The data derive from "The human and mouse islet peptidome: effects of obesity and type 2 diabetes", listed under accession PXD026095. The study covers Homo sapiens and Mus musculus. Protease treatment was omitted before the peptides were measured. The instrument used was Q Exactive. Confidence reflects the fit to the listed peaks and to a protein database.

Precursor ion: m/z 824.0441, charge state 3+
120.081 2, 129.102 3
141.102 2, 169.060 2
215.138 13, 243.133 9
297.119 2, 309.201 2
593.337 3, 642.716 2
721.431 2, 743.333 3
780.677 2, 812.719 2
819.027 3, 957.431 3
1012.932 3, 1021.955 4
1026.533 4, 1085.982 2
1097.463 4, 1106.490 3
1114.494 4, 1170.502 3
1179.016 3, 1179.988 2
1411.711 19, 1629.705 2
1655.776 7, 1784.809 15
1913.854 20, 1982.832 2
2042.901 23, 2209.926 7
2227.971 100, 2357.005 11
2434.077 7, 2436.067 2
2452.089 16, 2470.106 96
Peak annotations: 120.081 Imm-F, 215.138 a2, 243.133 b2, 593.337 y5, 721.431 y6, 743.333 y19 3+, 957.431 y16 2+, 1021.955 y17 2+, 1026.533 y9, 1085.982 y18 2+, 1114.494 y19 2+, 1170.502 y20-NH3 2+, 1179.016 y20 2+, 1411.711 y12, 1655.776 y14, 1784.809 y15, 1913.854 y16, 2042.901 y17, 2227.971 y19, 2357.005 y20, 2470.106 precursor
Ranked matches: {"LEGQEEEEDNRDSSMKLSFRA": "99%"}
Molecular formula: C100H160N30O41S; Theoretical neutral mass: 2469.1078 Da; Precursor error: +1.1 ppm; Explained intensity: 84%; Cleavages seen: 11 of 20; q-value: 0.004; Measured neutral mass: 2469.110 Da